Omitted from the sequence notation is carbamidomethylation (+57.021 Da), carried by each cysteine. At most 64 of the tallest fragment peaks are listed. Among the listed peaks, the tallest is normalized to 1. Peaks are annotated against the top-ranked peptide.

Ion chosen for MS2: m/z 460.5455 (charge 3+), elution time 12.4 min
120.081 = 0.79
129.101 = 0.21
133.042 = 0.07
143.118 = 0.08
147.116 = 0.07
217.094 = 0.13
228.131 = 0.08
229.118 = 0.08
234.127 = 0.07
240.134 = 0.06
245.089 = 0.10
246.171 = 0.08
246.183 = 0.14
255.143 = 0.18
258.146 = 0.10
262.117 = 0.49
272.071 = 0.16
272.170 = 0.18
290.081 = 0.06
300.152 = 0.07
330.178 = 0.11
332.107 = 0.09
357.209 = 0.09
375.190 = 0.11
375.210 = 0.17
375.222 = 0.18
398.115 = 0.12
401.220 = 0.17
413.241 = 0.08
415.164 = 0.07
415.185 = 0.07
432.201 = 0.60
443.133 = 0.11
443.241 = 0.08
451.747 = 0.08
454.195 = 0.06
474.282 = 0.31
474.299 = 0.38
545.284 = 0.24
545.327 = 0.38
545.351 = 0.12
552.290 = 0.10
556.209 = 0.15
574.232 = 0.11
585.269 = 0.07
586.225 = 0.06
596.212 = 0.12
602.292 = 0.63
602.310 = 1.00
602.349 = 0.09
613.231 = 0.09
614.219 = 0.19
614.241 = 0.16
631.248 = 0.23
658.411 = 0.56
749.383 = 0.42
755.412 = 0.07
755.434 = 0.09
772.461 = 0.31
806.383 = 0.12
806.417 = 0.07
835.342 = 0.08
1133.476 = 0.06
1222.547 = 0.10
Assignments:
272.17  y2 +PR
432.20  y3 +C
545.28  y4 +I
602.31  y5 +G
749.38  y6 +F
375.19  y6(2+)
806.38  y7 +G
290.08  b2 +EC
574.23  b5 +GNL
631.25  b6 +G
835.34  b8 +FG
255.14  y2-NH3
272.07  b2-H2O
443.13  b4-H2O
556.21  b5-H2O
613.23  b6-H2O
614.22  b6-NH3
262.12  internal-GFG
120.08  Imm-F
133.04  Imm-C(cam)
Putative peptide: ECGNLGFGICPR 99%
Modifications: only the fixed ones
Elemental formula: C57H90N18O18S2
Mass error: +1.8 ppm
Share of listed intensity explained: 46%
Backbone bonds with an ion: 7 of 11
Residues the ladder does not order: E1-C2, G3-L5, P11-R12

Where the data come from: Protein cleavage by trypsin. What were the spectra measured on? TripleTOF 5600.